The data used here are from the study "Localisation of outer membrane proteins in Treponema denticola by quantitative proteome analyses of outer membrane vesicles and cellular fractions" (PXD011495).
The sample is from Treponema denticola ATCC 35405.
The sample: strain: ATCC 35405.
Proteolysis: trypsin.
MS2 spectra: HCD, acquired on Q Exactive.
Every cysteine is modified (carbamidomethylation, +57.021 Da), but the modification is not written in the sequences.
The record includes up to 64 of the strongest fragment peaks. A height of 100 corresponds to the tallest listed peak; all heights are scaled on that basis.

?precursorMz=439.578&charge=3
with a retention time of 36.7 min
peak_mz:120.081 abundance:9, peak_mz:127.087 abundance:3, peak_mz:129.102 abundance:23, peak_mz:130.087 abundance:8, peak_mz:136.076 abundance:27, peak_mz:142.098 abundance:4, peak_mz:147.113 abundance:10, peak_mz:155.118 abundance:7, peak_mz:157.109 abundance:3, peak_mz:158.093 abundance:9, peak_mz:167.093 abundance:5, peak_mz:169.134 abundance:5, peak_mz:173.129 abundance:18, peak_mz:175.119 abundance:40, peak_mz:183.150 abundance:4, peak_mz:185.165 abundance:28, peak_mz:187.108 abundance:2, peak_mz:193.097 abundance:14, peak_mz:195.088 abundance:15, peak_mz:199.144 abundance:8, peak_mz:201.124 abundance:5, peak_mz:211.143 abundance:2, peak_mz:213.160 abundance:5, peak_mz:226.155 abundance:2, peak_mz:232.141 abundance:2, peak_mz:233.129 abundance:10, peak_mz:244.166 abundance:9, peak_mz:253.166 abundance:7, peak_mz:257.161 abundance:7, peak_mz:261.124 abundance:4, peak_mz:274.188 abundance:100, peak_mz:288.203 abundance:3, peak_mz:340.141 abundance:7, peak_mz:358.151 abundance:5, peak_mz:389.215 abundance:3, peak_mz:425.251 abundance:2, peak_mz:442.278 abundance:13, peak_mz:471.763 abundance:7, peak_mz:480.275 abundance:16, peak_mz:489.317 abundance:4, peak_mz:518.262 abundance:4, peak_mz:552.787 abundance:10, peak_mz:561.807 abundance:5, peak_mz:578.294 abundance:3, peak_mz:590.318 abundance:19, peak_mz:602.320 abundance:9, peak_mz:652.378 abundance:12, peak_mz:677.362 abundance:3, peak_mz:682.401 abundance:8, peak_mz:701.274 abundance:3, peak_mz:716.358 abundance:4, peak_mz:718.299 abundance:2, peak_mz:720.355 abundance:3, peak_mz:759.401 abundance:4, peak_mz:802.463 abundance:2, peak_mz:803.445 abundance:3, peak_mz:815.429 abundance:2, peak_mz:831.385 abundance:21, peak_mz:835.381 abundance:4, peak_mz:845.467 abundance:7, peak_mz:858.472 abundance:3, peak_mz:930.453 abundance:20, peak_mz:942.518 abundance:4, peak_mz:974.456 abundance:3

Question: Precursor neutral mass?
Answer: A neutral mass of 1315.712 Da follows from (m/z − 1.00728) × 3.

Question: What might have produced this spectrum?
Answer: {"IVIRDTTEDVR": 0.99}

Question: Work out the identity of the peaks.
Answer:
| m/z | ion |
|---|---|
| 157.109 | y(1)-H2O |
| 158.093 | y(1)-NH3 |
| 175.119 | y(1) |
| 185.165 | a(2) |
| 213.160 | b(2) |
| 257.161 | y(2)-NH3 |
| 274.188 | y(2) |
| 389.215 | y(3) |
| 518.262 | y(4) |
| 552.787 | y(9)++ |
| 602.320 | y(10)++ |
| 720.355 | y(6) |
| 835.381 | y(7) |
| 974.456 | y(8)-NH3 |